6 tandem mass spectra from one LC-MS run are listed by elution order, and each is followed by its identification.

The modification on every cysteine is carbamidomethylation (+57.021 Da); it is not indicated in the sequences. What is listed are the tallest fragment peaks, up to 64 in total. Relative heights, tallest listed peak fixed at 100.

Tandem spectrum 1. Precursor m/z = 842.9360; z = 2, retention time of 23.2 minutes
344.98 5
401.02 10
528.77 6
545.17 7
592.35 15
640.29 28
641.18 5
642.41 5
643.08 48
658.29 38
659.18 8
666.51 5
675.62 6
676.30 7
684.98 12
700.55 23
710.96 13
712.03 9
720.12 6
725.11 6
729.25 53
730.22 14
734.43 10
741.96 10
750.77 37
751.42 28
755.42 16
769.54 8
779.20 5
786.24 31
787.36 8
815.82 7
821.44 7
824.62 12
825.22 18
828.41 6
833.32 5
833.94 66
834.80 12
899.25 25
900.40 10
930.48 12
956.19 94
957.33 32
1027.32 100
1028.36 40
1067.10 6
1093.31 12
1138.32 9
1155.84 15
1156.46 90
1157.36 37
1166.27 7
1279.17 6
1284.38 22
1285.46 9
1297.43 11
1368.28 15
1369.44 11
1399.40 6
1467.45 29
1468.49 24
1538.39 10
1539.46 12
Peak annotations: 592.35: y6 | 755.42: y7 | 899.25: y9 | 956.19: y10 | 1027.32: y11 | 1156.46: y12 | 1284.38: y13 | 643.08: y13++ | 1399.40: y14 | 700.55: y14++ | 750.77: y15++ | 401.02: b4 | 658.29: b6 | 729.25: b7 | 786.24: b8 | 930.48: b10 | 1093.31: b11 | 1297.43: b13 | 1368.28: b14 | 1467.45: b15 | 734.43: b15++ | 1538.39: b16 | 1138.32: y12-H2O | 640.29: b6-H2O or b13-H2O++ | 825.22: b9-H2O or y8-NH3 | 833.94: p-H2O++ | 659.18: b6 13C | 730.22: b7 13C | 787.36: b8 13C | 900.40: y9 13C | 957.33: y10 13C | 1028.36: y11 13C | 1157.36: y12 13C | 1285.46: y13 13C | 1369.44: b14 13C | 1468.49: b15 13C
Top hit: LATDKEAGGSYGFAVAK
Estimated confidence: 99%
Elemental formula: C75H117N19O25
Precursor error: +6.3 ppm
Bond coverage: 13 of 16
Order not fixed by the main ion series: L1-A2, G9-S10, G12-F13

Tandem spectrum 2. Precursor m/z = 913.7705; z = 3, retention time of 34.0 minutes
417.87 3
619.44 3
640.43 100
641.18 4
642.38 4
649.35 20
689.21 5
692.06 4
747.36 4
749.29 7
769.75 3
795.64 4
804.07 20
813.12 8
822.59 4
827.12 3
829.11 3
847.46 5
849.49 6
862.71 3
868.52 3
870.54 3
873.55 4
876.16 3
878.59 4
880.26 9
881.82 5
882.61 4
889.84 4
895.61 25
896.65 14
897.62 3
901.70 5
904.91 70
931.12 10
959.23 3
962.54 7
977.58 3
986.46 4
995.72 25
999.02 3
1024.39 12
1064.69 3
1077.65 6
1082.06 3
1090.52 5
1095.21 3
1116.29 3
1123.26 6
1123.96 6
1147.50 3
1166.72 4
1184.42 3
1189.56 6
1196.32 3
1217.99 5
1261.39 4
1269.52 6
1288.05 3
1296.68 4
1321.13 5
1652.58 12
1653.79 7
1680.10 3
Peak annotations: 749.29: y9 | 977.58: y11 | 1090.52: y12 | 619.44: y13++ | 931.12: b17++ | 995.72: b18++ | 1024.39: b19++ | 1082.06: b20++ | 1189.56: b23++ | 1217.99: b24++
Top hit: LADCSSKNPAESELFIVEGDSAGGSAK
Estimated confidence: 90%
Elemental formula: C114H183N31O45S
Precursor error: +7.0 ppm
Bond coverage: 9 of 26
Order not fixed by the main ion series: L1-L14, S21-G23, S25-K27

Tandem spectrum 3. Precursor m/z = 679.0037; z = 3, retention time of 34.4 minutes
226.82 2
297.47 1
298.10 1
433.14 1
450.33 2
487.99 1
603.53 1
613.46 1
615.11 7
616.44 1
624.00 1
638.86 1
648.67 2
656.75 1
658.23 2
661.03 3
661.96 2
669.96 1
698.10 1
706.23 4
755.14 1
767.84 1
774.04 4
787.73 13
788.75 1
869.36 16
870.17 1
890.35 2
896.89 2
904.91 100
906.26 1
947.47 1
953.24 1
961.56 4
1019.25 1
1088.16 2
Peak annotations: 648.67: y11++ | 706.23: y12++ | 787.73: y13++ | 869.36: y14++ | 904.91: y15++ | 961.56: y16++ | 226.82: b2 | 774.04: b13++
Top hit: LLAYYDAHPDFIQPESR
Estimated confidence: 99%
Elemental formula: C94H135N23O28
Precursor error: +2.2 ppm
Bond coverage: 7 of 16
Order not fixed by the main ion series: A7-Q13, P14-R17

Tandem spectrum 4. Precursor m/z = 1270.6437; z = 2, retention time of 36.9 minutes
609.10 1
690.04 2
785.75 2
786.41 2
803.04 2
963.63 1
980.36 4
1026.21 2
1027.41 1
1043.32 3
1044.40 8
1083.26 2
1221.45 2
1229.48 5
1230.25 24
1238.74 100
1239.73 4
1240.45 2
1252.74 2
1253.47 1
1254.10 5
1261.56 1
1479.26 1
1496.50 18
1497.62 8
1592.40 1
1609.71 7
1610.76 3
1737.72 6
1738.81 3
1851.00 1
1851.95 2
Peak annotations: 1043.32: y8 | 1496.50: y12 | 1609.71: y13 | 1737.72: y14 | 1044.40: b8 | 1497.62: b12 | 1610.76: y13 13C | 1738.81: y14 13C
Top hit: NNM(ox)QWIKLPEKVYFEENSVR
Estimated confidence: 90%
Elemental formula: C114H174N30O34S
Precursor error: +7.8 ppm
Bond coverage: 4 of 19
Order not fixed by the main ion series: N1-I6, P9-V12, Y13-R20

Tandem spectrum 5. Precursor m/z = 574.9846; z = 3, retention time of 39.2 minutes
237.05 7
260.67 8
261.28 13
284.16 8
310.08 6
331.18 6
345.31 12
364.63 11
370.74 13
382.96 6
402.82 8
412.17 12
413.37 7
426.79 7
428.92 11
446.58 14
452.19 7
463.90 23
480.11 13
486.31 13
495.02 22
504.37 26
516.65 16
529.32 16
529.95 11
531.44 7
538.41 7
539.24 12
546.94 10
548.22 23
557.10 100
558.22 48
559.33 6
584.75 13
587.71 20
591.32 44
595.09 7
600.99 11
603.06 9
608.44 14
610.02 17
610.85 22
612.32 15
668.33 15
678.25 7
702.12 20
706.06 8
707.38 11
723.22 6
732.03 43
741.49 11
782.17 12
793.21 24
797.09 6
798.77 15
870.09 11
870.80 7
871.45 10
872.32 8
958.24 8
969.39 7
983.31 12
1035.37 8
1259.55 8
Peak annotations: 608.44: y5 | 668.33: y11++ | 732.03: y12++ | 261.28: b2 | 504.37: b4 | 370.74: b6++ | 591.32: y5-NH3 | 426.79: y7-H2O++ | 486.31: b4-H2O
Top hit: FLKDVHLFDIYQGK
Estimated confidence: 99%
Elemental formula: C83H123N19O21
Precursor error: +10.4 ppm
Bond coverage: 5 of 13
Order not fixed by the main ion series: F1-L2, V5-H6, L7-D9, I10-K14

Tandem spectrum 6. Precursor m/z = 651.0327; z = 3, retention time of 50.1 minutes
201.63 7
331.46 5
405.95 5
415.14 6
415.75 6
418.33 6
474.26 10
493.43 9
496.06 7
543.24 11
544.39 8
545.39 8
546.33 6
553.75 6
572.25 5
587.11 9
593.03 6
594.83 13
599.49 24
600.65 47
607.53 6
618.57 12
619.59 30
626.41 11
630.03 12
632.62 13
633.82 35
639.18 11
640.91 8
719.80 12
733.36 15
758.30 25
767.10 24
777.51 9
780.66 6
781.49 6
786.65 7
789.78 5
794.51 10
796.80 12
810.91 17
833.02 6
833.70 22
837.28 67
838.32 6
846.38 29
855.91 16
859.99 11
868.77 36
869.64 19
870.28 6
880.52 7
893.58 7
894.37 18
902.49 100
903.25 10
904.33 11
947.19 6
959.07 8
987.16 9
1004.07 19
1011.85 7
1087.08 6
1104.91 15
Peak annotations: 418.33: y4 | 733.36: y7 | 474.26: y9++ | 640.91: y12++ | 833.70: y17++ | 868.77: y18++ | 543.24: b6 | 810.91: b17++ | 902.49: b19++ | 859.99: y18-H2O++ | 600.65: b13-H2O++ | 758.30: b16-H2O++ | 837.28: b18-H2O++ | 846.38: y8 or b18++
Top hit: TLATGVAGFSVTIDSLSAIK
Estimated confidence: 99%
Elemental formula: C87H147N21O29
Precursor error: +4.6 ppm
Bond coverage: 9 of 19
Order not fixed by the main ion series: T1-L2, T4-V6, A7-G8, F9-V11, T12-I13, D14-L16, A18-I19

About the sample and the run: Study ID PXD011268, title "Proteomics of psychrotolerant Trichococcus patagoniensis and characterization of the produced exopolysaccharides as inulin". Derived from Trichococcus patagoniensis. Sample conditions: strain: DSM 18806T; material: cells; treatment: growth at 30 °C; extract: French press lysate, in-gel tryptic digest; fraction: gel slice a. Proteins were digested with trypsin. The instrument was LTQ Orbitrap, and the fragmentation method was CID. Expect fragment mass errors of up to 0.5 m/z.